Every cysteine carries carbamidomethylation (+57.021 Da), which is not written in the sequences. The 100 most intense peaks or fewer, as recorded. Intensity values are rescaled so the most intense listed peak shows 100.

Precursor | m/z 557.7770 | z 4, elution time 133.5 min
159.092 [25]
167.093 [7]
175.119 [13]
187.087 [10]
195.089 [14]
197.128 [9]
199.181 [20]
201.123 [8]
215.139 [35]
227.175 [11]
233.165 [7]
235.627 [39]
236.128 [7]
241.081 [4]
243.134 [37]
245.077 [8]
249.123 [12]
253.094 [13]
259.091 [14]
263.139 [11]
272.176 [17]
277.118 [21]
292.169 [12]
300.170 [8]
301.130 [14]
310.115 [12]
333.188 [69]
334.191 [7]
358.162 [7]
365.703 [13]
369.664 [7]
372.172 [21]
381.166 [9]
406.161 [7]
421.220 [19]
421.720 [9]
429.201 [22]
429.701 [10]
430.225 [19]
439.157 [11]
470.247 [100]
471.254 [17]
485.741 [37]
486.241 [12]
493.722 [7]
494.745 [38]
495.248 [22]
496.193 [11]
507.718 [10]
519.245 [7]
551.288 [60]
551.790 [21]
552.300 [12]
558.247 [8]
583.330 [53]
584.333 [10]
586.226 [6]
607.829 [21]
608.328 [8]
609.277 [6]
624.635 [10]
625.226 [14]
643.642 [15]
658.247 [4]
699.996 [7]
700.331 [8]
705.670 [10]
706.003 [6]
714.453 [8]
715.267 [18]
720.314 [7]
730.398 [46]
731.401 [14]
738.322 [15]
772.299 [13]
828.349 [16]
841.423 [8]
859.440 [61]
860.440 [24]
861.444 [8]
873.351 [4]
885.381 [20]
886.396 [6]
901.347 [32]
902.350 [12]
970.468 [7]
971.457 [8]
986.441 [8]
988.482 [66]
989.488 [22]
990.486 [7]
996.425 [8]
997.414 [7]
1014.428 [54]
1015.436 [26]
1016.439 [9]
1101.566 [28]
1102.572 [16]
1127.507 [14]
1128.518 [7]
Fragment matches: {"175.12": "y1 +R", "333.19": "y3 +GT", "470.25": "y4 +H", "235.63": "y4²⁺", "583.33": "y5 +L", "292.17": "y5²⁺", "730.40": "y6 +F", "365.70": "y6²⁺", "859.44": "y7 +E", "430.23": "y7²⁺", "988.48": "y8 +E", "494.75": "y8²⁺", "1101.57": "y9 +L", "551.29": "y9²⁺", "607.83": "y10²⁺ +I", "624.64": "y15³⁺", "643.64": "y16³⁺ +G", "705.67": "y17³⁺ +W", "300.17": "b2 +IW", "609.28": "b5 +GHD", "738.32": "b6 +E", "369.66": "b6²⁺", "885.38": "b7 +F", "1014.43": "b8 +E", "507.72": "b8²⁺", "1127.51": "b9 +I", "841.42": "y7-H2O", "421.22": "y7-H2O²⁺", "970.47": "y8-H2O", "971.46": "y8-NH3", "485.74": "y8-H2O²⁺", "720.31": "b6-H2O", "996.43": "b8-H2O", "272.18": "a2", "986.44": "a8", "167.09": "internal GH-CO", "195.09": "internal GH", "199.18": "internal IL-CO", "215.14": "internal EI-CO", "227.18": "internal IL", "241.08": "internal EE-H2O", "243.13": "internal EI", "245.08": "internal DE", "249.12": "internal EF-CO", "253.09": "internal HD", "259.09": "internal EE", "277.12": "internal EF", "310.12": "internal GHD", "381.17": "internal WGH", "406.16": "internal EFE", "439.16": "internal GHDE", "496.19": "internal WGHD", "519.25": "internal EFEI", "159.09": "imm. W", "236.13": "y4²⁺ isotope", "334.19": "y3 isotope", "421.72": "y7-H2O²⁺ isotope", "471.25": "y4 isotope", "486.24": "y8-H2O²⁺ isotope", "495.25": "y8²⁺ isotope", "551.79": "y9²⁺ isotope", "584.33": "y5 isotope", "608.33": "y10²⁺ isotope", "706.00": "y17³⁺ isotope", "731.40": "y6 isotope", "860.44": "y7 isotope", "861.44": "y7 2nd isotope", "989.49": "y8 isotope", "990.49": "y8 2nd isotope", "1015.44": "b8 isotope", "1016.44": "b8 2nd isotope", "1102.57": "y9 isotope", "1128.52": "b9 isotope"}
Best candidate: IWGHDEFEILEEFLHGTR, 99%
Elemental formula: C103H146N26O30; Calculated monoisotopic mass: 2227.0698 Da; Explained intensity: 83%; Protein: Serpin domain-containing protein (NEMVEDRAFT_v1g230428, A7SKW8); Position in protein: 95-112; Protein's organism: Nematostella vectensis; Observed mass: 2227.079 Da

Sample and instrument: Taxon: Nematostella vectensis. The peptides result from digestion with trypsin. Data were collected with HCD fragmentation on Q Exactive.